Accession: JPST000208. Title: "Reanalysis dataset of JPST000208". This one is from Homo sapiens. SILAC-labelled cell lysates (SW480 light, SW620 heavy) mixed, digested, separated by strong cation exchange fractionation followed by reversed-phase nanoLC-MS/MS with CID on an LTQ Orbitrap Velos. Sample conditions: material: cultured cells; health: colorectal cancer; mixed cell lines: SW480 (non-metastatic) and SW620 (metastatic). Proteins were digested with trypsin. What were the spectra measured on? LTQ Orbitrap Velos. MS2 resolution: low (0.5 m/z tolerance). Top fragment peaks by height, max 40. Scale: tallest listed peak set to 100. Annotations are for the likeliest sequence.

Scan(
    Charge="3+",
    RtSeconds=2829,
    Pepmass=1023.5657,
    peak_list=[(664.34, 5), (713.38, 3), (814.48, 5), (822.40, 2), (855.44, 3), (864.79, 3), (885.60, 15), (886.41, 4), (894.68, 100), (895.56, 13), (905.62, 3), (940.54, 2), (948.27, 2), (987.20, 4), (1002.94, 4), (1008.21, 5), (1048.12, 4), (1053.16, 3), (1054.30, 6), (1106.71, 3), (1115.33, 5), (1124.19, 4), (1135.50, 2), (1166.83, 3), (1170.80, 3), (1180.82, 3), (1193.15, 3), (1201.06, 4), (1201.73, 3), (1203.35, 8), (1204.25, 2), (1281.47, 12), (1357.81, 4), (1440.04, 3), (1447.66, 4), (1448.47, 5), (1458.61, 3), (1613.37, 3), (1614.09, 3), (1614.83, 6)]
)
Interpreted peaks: y5 at 664.34, b8-H2O at 822.40, y15-H2O++ at 885.60, y15++ at 894.68, y20++ at 1115.33, b12 at 1166.83, y22++ at 1201.06, b23++ at 1203.35, b13 at 1281.47, b27++ at 1447.66, b16 at 1614.83
Rank 1: LLEAQIATGGVIDPVHSHRVPVDVAYRR
Conf.: fairly high
Elemental formula: C136H222N42O39
Share of listed intensity explained: 60%
Bond coverage: 7 of 27
Neutral mass: 3067.675 Da
Residues whose order the peaks leave open: L1-I6, A7-T8, G9-I12, P14-H16, S17-D23, V24-R27